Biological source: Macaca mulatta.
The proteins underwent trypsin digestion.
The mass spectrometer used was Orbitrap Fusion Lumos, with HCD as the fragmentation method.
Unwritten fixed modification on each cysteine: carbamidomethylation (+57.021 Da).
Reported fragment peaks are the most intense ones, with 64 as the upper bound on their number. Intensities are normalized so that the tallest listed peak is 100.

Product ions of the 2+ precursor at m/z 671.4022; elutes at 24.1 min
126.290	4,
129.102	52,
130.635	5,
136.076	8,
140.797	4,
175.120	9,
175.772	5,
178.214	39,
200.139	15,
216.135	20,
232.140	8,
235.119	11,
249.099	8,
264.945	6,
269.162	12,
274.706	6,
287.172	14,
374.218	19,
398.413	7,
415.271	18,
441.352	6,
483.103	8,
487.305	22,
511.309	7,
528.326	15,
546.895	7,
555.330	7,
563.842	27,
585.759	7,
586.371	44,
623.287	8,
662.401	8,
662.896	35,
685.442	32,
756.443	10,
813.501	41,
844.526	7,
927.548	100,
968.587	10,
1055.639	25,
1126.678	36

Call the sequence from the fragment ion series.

The precursor has m/z 671.4022 and charge 2+, which gives a neutral mass of 1340.790 Da.

Series: y; read from: C-terminus; start: water plus a proton (19.018):
y1 175.120: +156.102 = R
y2 232.140: +57.020 = G
y4 374.218: +142.078 = maybe A + A
y5 487.305: +113.087 = L/I
y6 586.371: +99.066 = V
y7 685.442: +99.071 = V
y8 813.501: +128.059 = Q
y9 927.548: +114.047 = N
y10 1055.639: +128.091 = K
y11 1126.678: +71.039 = A
From the final y ion to the whole peptide (MH+): 215.12 = a gap that may be K + S (this step gives no order)

b series, read from the N-terminus, starting from a proton (1.007):
b2 216.135: +215.128 = a gap that may be K + S (this step gives no order)
b3 287.172: +71.037 = A
b4 415.271: +128.099 = K
b ion 756.443: +341.172 = residues left unassigned
b ion 968.587: +212.144 = a gap that may be L/I + V (this step gives no order)

So far the sequence reads [gap 215.128]AKNQVVL[gap 142.078]GR, with masses in place of the unread parts. Leu and Ile weigh the same, so both are written L.

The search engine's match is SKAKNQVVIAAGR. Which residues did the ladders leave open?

215.128 Da is SK, whose residues add up to 215.127.
142.078 Da is AA, whose residues add up to 142.074.
The whole peptide comes to 1340.789 Da, against 1340.790 measured.

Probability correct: 99%
Assigned peaks:
175.120	y1
232.140	y2
374.218	y4
487.305	y5
586.371	y6
685.442	y7
813.501	y8
927.548	y9
1055.639	y10
528.326	y10²⁺
1126.678	y11
563.842	y11²⁺
216.135	b2
287.172	b3
415.271	b4
756.443	b7
968.587	b9
555.330	y11-NH3²⁺
269.162	b3-H2O
511.309	b5-H2O
662.401	p-H2O²⁺
662.896	p-NH3²⁺
200.139	internal KA